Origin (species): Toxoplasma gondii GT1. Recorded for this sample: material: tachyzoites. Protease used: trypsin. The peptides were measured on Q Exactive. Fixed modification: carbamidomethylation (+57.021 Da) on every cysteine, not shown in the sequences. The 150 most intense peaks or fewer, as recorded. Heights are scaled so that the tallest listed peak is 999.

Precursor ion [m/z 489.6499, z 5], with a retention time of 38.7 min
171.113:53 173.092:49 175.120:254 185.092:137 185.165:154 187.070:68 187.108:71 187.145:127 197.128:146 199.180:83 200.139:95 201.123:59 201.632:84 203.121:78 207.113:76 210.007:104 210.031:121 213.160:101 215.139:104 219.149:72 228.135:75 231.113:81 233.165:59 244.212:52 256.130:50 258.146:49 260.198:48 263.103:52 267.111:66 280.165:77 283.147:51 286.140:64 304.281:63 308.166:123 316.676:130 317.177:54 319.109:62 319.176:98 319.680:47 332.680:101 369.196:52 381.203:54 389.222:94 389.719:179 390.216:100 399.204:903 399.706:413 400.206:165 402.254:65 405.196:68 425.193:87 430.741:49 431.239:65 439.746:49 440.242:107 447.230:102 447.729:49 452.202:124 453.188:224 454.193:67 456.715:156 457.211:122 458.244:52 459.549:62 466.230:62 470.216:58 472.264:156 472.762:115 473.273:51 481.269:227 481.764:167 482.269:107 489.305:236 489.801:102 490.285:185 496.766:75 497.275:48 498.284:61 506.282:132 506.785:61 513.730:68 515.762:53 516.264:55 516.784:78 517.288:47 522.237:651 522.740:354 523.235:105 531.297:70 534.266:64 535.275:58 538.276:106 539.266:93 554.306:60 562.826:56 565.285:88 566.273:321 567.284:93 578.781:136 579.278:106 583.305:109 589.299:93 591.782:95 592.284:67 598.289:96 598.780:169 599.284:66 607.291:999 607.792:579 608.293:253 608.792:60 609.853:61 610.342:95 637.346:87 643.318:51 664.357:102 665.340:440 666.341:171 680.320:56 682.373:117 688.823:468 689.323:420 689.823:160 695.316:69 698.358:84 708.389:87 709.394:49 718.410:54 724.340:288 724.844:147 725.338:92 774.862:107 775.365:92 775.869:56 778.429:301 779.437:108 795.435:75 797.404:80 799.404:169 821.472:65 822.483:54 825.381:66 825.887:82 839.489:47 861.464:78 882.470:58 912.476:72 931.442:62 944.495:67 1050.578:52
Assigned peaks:
y1 175.120
y3 402.254
y3²⁺ 201.632
y4 531.297
y6 797.404
y6²⁺ 399.204
y7²⁺ 456.715
y8²⁺ 522.237
y9²⁺ 578.781
y10²⁺ 607.291
y10³⁺ 405.196
y11²⁺ 688.823
y11³⁺ 459.549
y12²⁺ 724.340
y13²⁺ 774.862
y14²⁺ 825.381
b4 470.216
b5 583.305
b6 682.373
y5-NH3 643.318
y8-NH3²⁺ 513.730
y10-H2O²⁺ 598.289
y10-NH3²⁺ 598.780
y11-NH3²⁺ 680.320
b4-H2O 452.202
b4-NH3 453.188
b5-H2O 565.285
b5-NH3 566.273
b5-H2O²⁺ 283.147
b6-H2O 664.357
b6-NH3 665.340
b6-H2O²⁺ 332.680
b7-NH3 778.429
b7-H2O²⁺ 389.222
b7-NH3²⁺ 389.719
b8-H2O²⁺ 439.746
b8-NH3²⁺ 440.242
b10-H2O 1050.578
int GI 171.113
int TA 173.092
int LV-CO 185.165
int LT-CO 187.145
int LT-H2O 197.128
int LV 213.160
int LT 215.139
int HE 267.111
y6²⁺ M+1 399.706
y6²⁺ M+2 400.206
b4-NH3 M+1 454.193
y8²⁺ M+1 522.740
y9²⁺ M+1 579.278
y10-NH3²⁺ M+1 599.284
y10²⁺ M+1 607.792
y10²⁺ M+2 608.293
y10²⁺ M+3 608.792
b6-NH3 M+1 666.341
y11²⁺ M+1 689.323
y11²⁺ M+2 689.823
y12²⁺ M+1 724.844
y13²⁺ M+1 775.365
y13²⁺ M+2 775.869
b7-NH3 M+1 779.437
y14²⁺ M+1 825.887
What it could be:
1) QFGHLVLTTAYGIMDHEEARR [confident, 99%]
PTMs: none; Organism: Toxoplasma gondii; Observed mass: 2443.213 Da